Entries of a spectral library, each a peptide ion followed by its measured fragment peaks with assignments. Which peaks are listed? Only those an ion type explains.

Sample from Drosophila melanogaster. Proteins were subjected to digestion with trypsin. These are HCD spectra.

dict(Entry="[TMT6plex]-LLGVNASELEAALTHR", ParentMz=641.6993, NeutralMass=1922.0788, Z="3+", peak_list={110.072: (39, "H immonium"), 158.093: (12, "y1-NH3"), 175.119: (49, "y1"), 186.088: (8, "internal-NA"), 189.087: (6, "internal-SE-CO"), 197.129: (9, "internal-LT-H2O"), 199.072: (8, "internal-SE-H2O"), 215.140: (12, "internal-LT"), 217.082: (10, "internal-SE"), 230.170: (49, "tag ion"), 239.114: (11, "internal-TH"), 243.134: (12, "internal-EL"), 295.152: (14, "y2-NH3"), 312.178: (12, "y2"), 315.260: (10, "a1"), 343.255: (28, "b1"), 396.200: (7, "y3-NH3"), 413.226: (13, "y3"), 456.340: (21, "b2"), 513.361: (100, "b3"), 526.310: (13, "y4"), 584.435: (15, "a4"), 597.348: (31, "y5"), 612.429: (68, "b4"), 668.385: (52, "y6"), 698.479: (6, "a5"), 726.473: (71, "b5"), 779.421: (7, "y7-H2O"), 797.429: (48, "y7"), 797.510: (23, "b6"), 866.534: (15, "b7-H2O"), 884.542: (13, "b7"), 910.512: (25, "y8"), 985.591: (10, "a8"), 1013.586: (28, "b8"), 1039.557: (13, "y9"), 1126.583: (11, "y10")})
Assignment confidence: 99%